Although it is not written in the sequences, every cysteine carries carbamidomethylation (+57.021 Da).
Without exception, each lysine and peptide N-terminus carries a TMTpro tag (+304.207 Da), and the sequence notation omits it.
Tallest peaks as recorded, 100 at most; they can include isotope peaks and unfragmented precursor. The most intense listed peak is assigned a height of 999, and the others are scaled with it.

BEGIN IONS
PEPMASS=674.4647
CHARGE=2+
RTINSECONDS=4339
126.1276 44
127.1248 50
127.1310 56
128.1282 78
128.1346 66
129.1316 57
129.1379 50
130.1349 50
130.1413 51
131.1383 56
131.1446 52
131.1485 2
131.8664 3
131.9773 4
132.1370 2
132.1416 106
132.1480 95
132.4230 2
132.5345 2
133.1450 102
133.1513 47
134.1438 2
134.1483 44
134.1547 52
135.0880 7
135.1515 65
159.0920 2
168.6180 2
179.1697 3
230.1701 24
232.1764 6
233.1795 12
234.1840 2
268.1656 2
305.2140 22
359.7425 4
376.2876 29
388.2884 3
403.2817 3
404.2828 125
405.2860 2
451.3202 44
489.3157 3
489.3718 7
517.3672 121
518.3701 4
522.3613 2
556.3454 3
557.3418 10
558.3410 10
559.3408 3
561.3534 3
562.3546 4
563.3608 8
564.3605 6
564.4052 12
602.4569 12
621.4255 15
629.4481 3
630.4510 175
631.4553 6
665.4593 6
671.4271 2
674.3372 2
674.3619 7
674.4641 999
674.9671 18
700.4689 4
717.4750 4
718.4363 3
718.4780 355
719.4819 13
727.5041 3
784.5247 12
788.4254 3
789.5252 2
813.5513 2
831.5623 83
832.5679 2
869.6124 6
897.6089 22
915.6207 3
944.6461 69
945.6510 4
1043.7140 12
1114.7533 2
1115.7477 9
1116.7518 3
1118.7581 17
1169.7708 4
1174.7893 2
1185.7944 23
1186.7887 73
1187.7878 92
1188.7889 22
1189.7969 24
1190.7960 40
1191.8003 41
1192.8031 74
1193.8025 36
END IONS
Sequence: VILPGLK
P(correct): 0.99
Alternative assignments: none close
Molecular formula: C52[13C]14H116N10[15N]4O14
Mass error: +0.1 ppm
Bonds covered: 6 of 6
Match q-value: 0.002
From protein: Structural maintenance of chromosomes flexible hinge domain-containing protein 1 (Smchd1, Q6P5D8)
Residues whose order the peaks leave open: none
Fragment annotation: 674.4641 precursor++; 718.4780 y4; 630.4510 b3; 404.2828 b1; 517.3672 b2; 132.1416 reporter; 133.1450 reporter; 132.1480 reporter; 831.5623 y5; 128.1282 reporter; 944.6461 y6; 128.1346 reporter; 135.1515 reporter; 129.1316 reporter; 131.1383 reporter; 127.1310 reporter; 131.1446 reporter; 134.1547 reporter; 130.1413 reporter; 127.1248 reporter; 129.1379 reporter; 130.1349 reporter; 133.1513 reporter; 451.3202 y1; 134.1483 reporter; 126.1276 reporter; 376.2876 a1; 897.6089 b6; 305.2140 intact tag; 674.9671 precursor++ M+1; 621.4255 y3; 719.4819 y4 M+1; 564.4052 y2; 602.4569 a3; 784.5247 b5; 489.3718 a2; 631.4553 b3 M+1; 665.4593 precursor-H2O++; 869.6124 a6; 359.7425 y4++; 945.6510 y6 M+1; 700.4689 y4-H2O; 518.3701 b2 M+1; 727.5041 b4; 132.1370 reporter; 134.1438 reporter; 405.2860 b1 M+1; 268.1656 int(LPG); 832.5679 y5 M+1; 131.1485 reporter

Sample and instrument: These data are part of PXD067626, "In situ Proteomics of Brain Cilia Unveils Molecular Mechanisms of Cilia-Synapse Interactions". In terms of species, the sample is from Mus musculus. Sample details: extract: streptavidin-enriched biotinylated proteins; fraction: fraction 11. The protease used was trypsin. The peptide ions were fragmented by HCD.